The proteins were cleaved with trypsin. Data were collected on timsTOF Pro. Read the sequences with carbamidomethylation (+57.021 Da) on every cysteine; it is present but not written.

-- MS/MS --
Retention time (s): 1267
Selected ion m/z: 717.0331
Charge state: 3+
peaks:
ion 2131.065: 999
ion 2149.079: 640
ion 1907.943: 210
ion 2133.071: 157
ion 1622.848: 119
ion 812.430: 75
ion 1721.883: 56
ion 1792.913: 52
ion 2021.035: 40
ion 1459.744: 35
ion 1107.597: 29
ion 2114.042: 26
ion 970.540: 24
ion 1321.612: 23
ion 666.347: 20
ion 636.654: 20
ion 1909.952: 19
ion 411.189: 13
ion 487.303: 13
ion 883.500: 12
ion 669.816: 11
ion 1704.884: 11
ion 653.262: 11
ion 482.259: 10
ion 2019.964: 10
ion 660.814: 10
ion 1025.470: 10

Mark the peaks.
487.303 y4, 883.500 y8, 970.540 y9, 1107.597 y10, 666.347 y12++, 1459.744 y13, 1721.883 y15, 1792.913 y16, 1907.943 y17, 636.654 y17+++, 2021.035 y18, 411.189 b4-NH3, 1025.470 b9-NH3, 660.814 b12-NH3++, 2149.079 p

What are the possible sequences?
QLDAVYQSHHSAPLDALQR
Assignment confidence: 99%